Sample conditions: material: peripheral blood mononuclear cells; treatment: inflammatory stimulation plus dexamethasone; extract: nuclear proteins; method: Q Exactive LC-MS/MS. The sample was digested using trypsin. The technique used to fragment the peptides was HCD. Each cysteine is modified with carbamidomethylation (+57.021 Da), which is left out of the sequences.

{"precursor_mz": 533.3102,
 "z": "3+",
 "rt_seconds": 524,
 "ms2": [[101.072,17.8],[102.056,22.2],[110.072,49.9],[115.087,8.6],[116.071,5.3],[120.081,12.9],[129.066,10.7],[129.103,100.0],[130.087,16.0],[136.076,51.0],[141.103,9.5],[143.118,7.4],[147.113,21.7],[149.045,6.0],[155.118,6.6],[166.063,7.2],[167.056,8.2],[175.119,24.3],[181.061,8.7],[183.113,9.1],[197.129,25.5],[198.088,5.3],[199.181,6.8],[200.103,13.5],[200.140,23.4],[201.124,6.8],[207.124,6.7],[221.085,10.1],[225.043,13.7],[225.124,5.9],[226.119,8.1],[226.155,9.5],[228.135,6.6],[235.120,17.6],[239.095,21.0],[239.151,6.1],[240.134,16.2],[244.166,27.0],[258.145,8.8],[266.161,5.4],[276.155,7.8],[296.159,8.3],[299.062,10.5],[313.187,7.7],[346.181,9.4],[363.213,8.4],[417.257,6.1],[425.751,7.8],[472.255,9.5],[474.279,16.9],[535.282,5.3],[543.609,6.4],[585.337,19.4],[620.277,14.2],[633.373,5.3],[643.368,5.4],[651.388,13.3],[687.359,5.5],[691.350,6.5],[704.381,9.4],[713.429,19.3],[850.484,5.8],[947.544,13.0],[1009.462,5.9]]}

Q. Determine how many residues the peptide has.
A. 14 residues long.

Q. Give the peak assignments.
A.
101.072 → Q immonium
110.072 → H immonium
129.103 → y1-H2O
130.087 → y1-NH3
147.113 → y1
197.129 → a2
225.124 → b2
226.155 → y2-H2O
244.166 → y2
296.159 → b3
313.187 → int. LAQ
363.213 → int. PHK
425.751 → y7^2
472.255 → y4
474.279 → y8^2
535.282 → b5-NH3
585.337 → y5
633.373 → b6-H2O
643.368 → y11-NH3^2
651.388 → b6
704.381 → int. PHKLNN
713.429 → y6
850.484 → y7
947.544 → y8

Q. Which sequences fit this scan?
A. [Gln->pyro-Glu]-QLAQKVPHKLNNPK - high

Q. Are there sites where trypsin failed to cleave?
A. Missed after K5 and K9; count 2.

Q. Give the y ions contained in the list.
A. y1, y2, y4, y5, y6, y7 and y8.

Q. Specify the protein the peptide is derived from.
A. U5 small nuclear ribonucleoprotein 200 kDa helicase (SNRNP200, O75643), residues 1870 to 1883.

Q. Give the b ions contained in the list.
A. b2, b3 and b6.